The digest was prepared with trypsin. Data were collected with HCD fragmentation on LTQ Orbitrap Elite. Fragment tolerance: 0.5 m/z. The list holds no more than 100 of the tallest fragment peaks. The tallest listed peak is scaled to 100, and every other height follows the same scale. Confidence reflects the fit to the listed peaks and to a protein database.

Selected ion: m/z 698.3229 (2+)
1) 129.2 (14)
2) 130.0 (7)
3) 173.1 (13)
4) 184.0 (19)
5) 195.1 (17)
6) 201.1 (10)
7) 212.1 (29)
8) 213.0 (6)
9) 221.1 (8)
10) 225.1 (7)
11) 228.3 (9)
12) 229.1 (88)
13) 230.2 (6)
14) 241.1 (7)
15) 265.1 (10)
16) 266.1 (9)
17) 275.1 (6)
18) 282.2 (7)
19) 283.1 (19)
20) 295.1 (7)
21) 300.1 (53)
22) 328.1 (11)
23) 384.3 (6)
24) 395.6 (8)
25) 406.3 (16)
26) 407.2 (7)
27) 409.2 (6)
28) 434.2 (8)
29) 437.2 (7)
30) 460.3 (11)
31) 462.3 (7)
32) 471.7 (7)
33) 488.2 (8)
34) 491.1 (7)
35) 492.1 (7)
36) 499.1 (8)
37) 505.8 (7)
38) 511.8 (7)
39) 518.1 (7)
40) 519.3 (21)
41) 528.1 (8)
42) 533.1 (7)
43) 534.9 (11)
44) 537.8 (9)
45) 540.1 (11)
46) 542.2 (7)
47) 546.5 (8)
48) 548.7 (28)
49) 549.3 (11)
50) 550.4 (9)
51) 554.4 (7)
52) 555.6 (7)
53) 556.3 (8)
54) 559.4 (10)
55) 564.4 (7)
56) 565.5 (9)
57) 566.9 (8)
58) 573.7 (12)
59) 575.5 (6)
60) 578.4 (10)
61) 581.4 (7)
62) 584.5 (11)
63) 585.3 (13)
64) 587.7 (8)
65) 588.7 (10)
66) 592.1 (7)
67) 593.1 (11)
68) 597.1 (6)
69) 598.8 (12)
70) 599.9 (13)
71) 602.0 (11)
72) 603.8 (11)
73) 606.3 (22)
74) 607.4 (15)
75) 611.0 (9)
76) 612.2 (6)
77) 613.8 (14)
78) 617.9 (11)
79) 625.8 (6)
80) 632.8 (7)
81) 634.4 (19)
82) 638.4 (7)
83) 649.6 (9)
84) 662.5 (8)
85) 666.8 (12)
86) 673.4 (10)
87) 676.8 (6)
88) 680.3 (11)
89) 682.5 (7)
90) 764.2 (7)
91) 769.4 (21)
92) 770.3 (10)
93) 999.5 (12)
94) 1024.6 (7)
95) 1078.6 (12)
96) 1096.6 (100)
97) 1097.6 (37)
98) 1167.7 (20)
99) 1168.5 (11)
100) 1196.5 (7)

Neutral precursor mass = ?
Neutral mass = 2 × (m/z − 1.00728) = 1394.631 Da.

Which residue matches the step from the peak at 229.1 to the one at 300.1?
The residue matching the gap of 71.0 is alanine (A), residue mass 71.0.

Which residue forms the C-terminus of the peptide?
Residue: lysine (K).

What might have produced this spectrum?
- NNAPDDYSIGTTK (prob. 0.99)

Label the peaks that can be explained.
129.2,y1-H2O
201.1,a2
212.1,b2-NH3
229.1,b2
282.2,b3-H2O
283.1,b3-NH3
300.1,b3
406.3,y4
519.3,y5
584.5,y11++
606.3,y6
769.4,y7
770.3,y7 isotope
999.5,y9
1096.6,y10
1097.6,y10 isotope
1167.7,y11
1168.5,y11 isotope

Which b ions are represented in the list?
b2 and b3.

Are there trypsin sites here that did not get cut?
No, none.